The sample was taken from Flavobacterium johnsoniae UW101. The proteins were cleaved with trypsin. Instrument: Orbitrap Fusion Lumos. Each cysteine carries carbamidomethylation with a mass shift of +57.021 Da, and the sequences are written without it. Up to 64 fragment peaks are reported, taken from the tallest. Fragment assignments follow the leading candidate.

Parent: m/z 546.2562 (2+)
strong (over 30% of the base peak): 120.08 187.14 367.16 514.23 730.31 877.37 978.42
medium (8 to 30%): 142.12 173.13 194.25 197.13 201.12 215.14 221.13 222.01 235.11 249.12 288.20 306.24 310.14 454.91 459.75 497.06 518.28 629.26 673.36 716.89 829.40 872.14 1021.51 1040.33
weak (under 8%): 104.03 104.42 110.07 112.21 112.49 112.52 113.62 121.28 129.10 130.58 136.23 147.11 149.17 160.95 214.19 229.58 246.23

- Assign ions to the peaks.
  147.11 y1 +K; 310.14 y2 +M[Dioxidation]; 367.16 y3 +G; 514.23 y4 +F; 629.26 y5 +D; 730.31 y6 +T; 877.37 y7 +F; 978.42 y8 +T; 215.14 b2 +IT; 129.10 y1-H2O; 197.13 b2-H2O; 187.14 a2; 221.13 int. TF-CO; 249.12 int. TF; 120.08 F immonium

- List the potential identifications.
  1. ITFTDFGM[Dioxidation]K 0.90

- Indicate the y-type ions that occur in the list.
  y1, y2, y3, y4, y5, y6, y7 and y8.

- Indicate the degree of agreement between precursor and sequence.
  The m/z calculates to 546.2575, so the error is -2.4 ppm.

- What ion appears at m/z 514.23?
  The m/z 514.23 peak is y4, meaning the last 4 residues (FGMK), charge 1+.

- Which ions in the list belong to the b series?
  b2.